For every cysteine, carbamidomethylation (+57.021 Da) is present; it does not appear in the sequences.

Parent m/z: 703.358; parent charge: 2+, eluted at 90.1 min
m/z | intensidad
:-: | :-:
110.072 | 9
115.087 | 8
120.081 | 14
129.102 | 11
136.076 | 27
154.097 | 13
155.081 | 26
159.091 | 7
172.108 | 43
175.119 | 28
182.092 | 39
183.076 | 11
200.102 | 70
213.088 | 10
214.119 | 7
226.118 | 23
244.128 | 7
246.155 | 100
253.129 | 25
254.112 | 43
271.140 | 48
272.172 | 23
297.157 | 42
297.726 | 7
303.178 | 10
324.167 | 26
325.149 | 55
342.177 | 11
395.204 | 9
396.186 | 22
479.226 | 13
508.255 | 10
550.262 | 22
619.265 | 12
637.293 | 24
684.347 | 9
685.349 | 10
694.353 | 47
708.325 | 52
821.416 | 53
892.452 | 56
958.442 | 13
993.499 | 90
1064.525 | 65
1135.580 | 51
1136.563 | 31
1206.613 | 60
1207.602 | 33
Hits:
* QAAAATALAEFDAR 0.65
* QAAATAALAEFDAR 0.10
The order of two neighbouring residues is in doubt.
Neutral mass: 1404.701 Da
Fragment ions (first sequence): 175.119 -> y1 +R; 246.155 -> y2 +A; 508.255 -> y4 +FD; 637.293 -> y5 +E; 708.325 -> y6 +A; 821.416 -> y7 +L; 892.452 -> y8 +A; 993.499 -> y9 +T; 1064.525 -> y10 +A; 1135.580 -> y11 +A; 1206.613 -> y12 +A; 200.102 -> b2 +QA; 271.140 -> b3 +A; 342.177 -> b4 +A; 182.092 -> b2-18; 183.076 -> b2-17; 253.129 -> b3-18; 254.112 -> b3-17; 324.167 -> b4-18; 325.149 -> b4-17; 395.204 -> b5-18; 396.186 -> b5-17; 172.108 -> a2; 694.353 -> precursor-18(2+); 214.119 -> AAA internal; 226.118 -> AAT-18 internal; 244.128 -> AAT internal; 120.081 -> immonium F

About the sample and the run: Protease: trypsin. Spectra from Q Exactive HF, fragmentation method HCD.